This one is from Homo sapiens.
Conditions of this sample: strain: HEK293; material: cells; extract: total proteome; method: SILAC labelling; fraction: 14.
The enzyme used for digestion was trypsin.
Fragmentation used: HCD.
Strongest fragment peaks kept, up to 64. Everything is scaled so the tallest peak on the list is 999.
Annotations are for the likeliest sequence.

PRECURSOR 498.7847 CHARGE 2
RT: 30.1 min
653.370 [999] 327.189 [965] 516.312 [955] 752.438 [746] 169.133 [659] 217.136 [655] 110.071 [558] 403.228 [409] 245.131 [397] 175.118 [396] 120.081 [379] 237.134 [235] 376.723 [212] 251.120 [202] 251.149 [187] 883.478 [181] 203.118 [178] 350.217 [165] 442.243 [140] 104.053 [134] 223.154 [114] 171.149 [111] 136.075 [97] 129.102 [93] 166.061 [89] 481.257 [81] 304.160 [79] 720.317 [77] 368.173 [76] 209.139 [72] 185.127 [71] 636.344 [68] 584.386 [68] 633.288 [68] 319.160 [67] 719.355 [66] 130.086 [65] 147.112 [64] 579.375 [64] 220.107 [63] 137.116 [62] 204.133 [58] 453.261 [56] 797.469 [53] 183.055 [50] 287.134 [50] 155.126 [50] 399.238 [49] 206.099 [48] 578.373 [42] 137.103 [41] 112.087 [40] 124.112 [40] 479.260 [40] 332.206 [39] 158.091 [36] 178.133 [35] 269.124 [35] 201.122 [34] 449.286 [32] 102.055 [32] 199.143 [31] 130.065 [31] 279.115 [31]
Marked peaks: y1 +R at 175.118 | y2 +E at 304.160 | y3 +V at 403.228 | y4 +L at 516.312 | y5 +H at 653.370 | y5(2+) at 327.189 | y6 +V at 752.438 | y6(2+) at 376.723 | y7 +M at 883.478 | y7(2+) at 442.243 | b2 +LM at 245.131 | b4 +VH at 481.257 | y1-NH3 at 158.091 | y2-NH3 at 287.134 | y5-NH3 at 636.344 | a2 at 217.136 | a4 at 453.261 | VH-CO internal at 209.139 | HL-CO internal at 223.154 | VH internal at 237.134 | HL internal at 251.149 | VHL internal at 350.217 | MVH internal at 368.173 | VHLV internal at 449.286 | HLVE internal at 479.260 | Imm-E at 102.055 | Imm-M at 104.053 | Imm-H at 110.071 | Imm-R-NH3 at 112.087
Possible identities:
- LMVHLVER, 99%
Elemental formula: C44H77N13O11S | Calculated monoisotopic mass: 995.5586 Da | Share of listed intensity explained: 72% | Cleavages seen: 7 of 7 | From protein: Serine/threonine-protein kinase 25 (STK25, O00506) | Position in protein: 404-411 | Protein's organism: Homo sapiens | Residues the ladder does not order: none